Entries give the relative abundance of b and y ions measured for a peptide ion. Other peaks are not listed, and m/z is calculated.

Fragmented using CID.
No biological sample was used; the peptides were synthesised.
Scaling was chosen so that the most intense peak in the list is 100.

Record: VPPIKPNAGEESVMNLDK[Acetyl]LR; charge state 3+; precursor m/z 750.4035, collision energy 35
288.20 | 5% y2
407.27 | 4% b4
437.76 | 2% b9^2
458.31 | 9% y3
466.26 | 5% y7^2
502.28 | 2% b10^2
515.79 | 2% y8^2
535.36 | 2% b5
559.31 | 3% y9^2
566.80 | 6% b11^2
573.34 | 31% y4
610.32 | 10% b12^2
623.83 | 3% y10^2
659.85 | 29% b13^2
686.42 | 18% y5
688.35 | 3% y11^2
716.86 | 8% y12^2
725.37 | 26% b14^2
782.40 | 10% b15^2
800.46 | 34% y6
817.49 | 2% b8
838.94 | 29% b16^2
857.93 | 2% y15^2
874.51 | 1% b9
896.45 | 10% b17^2
921.97 | 3% y16^2
931.50 | 44% y7
978.51 | 2% y17^2
981.50 | 15% b18^2
1003.56 | 3% b10
1027.04 | 100% y18^2
1030.57 | 12% y8
1038.05 | 58% b19^2
1075.57 | 1% y19^2
1117.60 | 5% y9
1132.60 | 3% b11
1219.63 | 2% b12
1246.65 | 1% y10
1318.70 | 2% b13
1449.74 | 1% b14

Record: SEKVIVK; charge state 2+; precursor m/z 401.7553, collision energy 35
147.11 | 29% y1
217.08 | 27% b2
246.18 | 19% y2
293.72 | 15% y5^2
328.70 | 4% b6^2
345.18 | 6% b3
358.24 | 7% y6^2
359.27 | 23% y3
444.25 | 17% b4
458.33 | 43% y4
557.33 | 30% b5
586.43 | 100% y5
656.40 | 54% b6
715.47 | 2% y6

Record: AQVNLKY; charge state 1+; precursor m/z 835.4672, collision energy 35
299.17 | 13% b3
310.18 | 9% y2
413.21 | 13% b4
423.26 | 8% y3
526.30 | 100% b5
537.30 | 17% y4
636.37 | 27% y5
654.39 | 43% b6
764.43 | 1% y6

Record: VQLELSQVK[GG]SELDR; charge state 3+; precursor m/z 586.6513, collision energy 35
175.12 | 2% y1
228.13 | 16% b2
290.15 | 2% y2
310.16 | 2% y5^2
341.22 | 4% b3
403.23 | 5% y3
431.22 | 13% y6^2
470.26 | 4% b4
480.76 | 7% y7^2
532.27 | 4% y4
544.79 | 3% y8^2
570.32 | 6% b9^2
619.30 | 20% y5
644.85 | 7% y10^2
670.38 | 4% b6
709.37 | 31% y11^2
734.90 | 2% b12^2
765.91 | 100% y12^2
792.42 | 2% b13^2
798.44 | 4% b7
829.94 | 3% y13^2
861.44 | 7% y6
897.50 | 4% b8
960.51 | 3% y7

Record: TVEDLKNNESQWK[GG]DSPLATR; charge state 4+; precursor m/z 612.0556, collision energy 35
201.12 | 3% b2
279.17 | 3% y5^2
347.20 | 3% y3
445.19 | 1% b4
460.29 | 2% y4
501.27 | 1% y8^2
522.25 | 2% b9^2
557.34 | 5% y5
558.28 | 2% b5
565.77 | 1% b10^2
594.31 | 3% y9^2
629.80 | 3% b11^2
644.37 | 1% y6
662.64 | 1% b16^3
667.68 | 3% y16^3
700.34 | 2% b17^3
701.86 | 3% y11^2
706.02 | 6% y17^3
749.03 | 100% y18^3
759.40 | 2% y7
782.06 | 2% y19^3
944.94 | 2% b15^2

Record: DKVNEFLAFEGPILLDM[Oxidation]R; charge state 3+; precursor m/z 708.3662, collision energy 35
244.13 | 2% b2
322.15 | 22% y2
332.18 | 3% y5^2
343.20 | 2% b3
423.72 | 1% b7^2
437.18 | 100% y3
457.24 | 6% b4
459.24 | 5% b8^2
465.76 | 35% y8^2
530.28 | 13% y9^2
532.77 | 10% b9^2
550.27 | 83% y4
586.28 | 15% b5
597.30 | 16% b10^2
603.81 | 20% y10^2
625.81 | 24% b11^2
639.33 | 23% y11^2
663.35 | 60% y5
674.33 | 8% b12^2
695.87 | 8% y12^2
730.87 | 27% b13^2
733.35 | 11% b6
769.41 | 6% y13^2
776.43 | 8% y6
787.42 | 60% b14^2
843.96 | 44% b15^2
846.44 | 31% b7
873.49 | 58% y7
890.95 | 2% y15^2
901.47 | 12% b16^2
917.47 | 38% b8
930.51 | 54% y8
940.48 | 3% y16^2
974.99 | 7% b17^2
1059.55 | 13% y9
1064.54 | 13% b9
1193.58 | 20% b10
1206.62 | 4% y10
1250.61 | 27% b11

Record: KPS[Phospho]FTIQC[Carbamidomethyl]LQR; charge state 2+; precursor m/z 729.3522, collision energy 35
226.15 | 37% b2
303.18 | 10% y2
352.68 | 1% y5^2
377.68 | 1% b6^2
393.15 | 1% b3
409.22 | 2% y6^2
416.26 | 9% y3
459.74 | 3% y7^2
521.73 | 4% b8^2
533.28 | 2% y8^2
540.22 | 11% b4
576.29 | 38% y4
578.27 | 5% b9^2
616.78 | 24% y9^2
641.27 | 8% b5
642.30 | 22% b10^2
665.30 | 55% y10^2
704.35 | 64% y5
754.35 | 17% b6
817.43 | 22% y6
882.41 | 6% b7
918.48 | 37% y7
1042.44 | 2% b8
1065.55 | 55% y8
1155.53 | 5% b9
1232.55 | 100% y9
1283.59 | 8% b10
1329.60 | 2% y10

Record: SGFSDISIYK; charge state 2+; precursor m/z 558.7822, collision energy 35
292.13 | 25% b3
310.18 | 22% y2
379.16 | 9% b4
413.22 | 1% y7^2
423.26 | 11% y3
486.76 | 100% y8^2
494.19 | 14% b5
510.29 | 36% y4
515.27 | 5% y9^2
607.27 | 12% b6
623.38 | 20% y5
694.30 | 4% b7
738.40 | 35% y6
807.39 | 7% b8
825.44 | 99% y7
970.45 | 7% b9
972.50 | 15% y8
1029.53 | 2% y9

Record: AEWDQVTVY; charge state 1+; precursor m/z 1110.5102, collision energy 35
502.19 | 2% b4
630.25 | 4% b5
729.32 | 24% b6
830.37 | 12% b7
910.43 | 4% y7
929.44 | 100% b8